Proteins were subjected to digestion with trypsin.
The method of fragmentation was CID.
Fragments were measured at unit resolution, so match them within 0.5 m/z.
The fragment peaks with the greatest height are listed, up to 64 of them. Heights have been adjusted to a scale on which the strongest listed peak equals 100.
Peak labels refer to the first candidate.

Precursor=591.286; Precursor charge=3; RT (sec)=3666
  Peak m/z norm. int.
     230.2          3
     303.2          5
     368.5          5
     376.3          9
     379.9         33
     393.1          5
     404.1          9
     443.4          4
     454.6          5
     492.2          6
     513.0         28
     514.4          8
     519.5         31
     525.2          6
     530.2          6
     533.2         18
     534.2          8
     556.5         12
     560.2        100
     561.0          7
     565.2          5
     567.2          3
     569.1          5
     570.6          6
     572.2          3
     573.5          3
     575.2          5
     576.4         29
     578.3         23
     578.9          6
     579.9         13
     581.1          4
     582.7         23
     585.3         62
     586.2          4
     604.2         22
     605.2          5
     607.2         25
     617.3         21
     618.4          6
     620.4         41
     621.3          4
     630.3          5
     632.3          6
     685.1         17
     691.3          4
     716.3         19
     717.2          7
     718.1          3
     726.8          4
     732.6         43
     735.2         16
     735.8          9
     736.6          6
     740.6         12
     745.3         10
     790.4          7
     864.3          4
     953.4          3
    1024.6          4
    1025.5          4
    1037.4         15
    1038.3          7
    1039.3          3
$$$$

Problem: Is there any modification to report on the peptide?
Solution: Yes, it is modified: a TMT 6/10/11-plex tag on the N-terminus.

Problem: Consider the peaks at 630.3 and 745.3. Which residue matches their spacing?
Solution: They sit 115.0 apart, and that matches aspartate (D) (residue mass 115.0).

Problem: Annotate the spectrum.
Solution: [(404.1, "y3 +TQR"), (533.2, "y4 +E"), (604.2, "y5 +A"), (864.3, "y7 +EM"), (514.4, "y8(2+) +Y"), (630.3, "b4"), (745.3, "b5 +D"), (454.6, "b6(2+) +Y"), (1037.4, "b7 +E"), (519.5, "b7(2+)"), (620.4, "b9(2+) +MA"), (685.1, "b10(2+) +E"), (735.8, "b11(2+) +T"), (534.2, "y4 M+1"), (605.2, "y5 M+1"), (1038.3, "b7 M+1")]

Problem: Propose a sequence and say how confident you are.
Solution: (+229.16)-VAETDYEMAETQR
Confidence: very strong, 99%

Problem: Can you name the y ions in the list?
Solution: y3, y4, y5, y7 and y8.

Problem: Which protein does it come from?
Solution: Neurofibromin PH domain-containing protein (Nf1, Q3TYD2), residues 778 to 790.

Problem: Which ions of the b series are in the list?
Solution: b4, b5, b6, b7, b9, b10 and b11.

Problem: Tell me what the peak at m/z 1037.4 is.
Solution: It is b7 at m/z 1037.4: the first 7 residues (VAETDYE), charge 1+.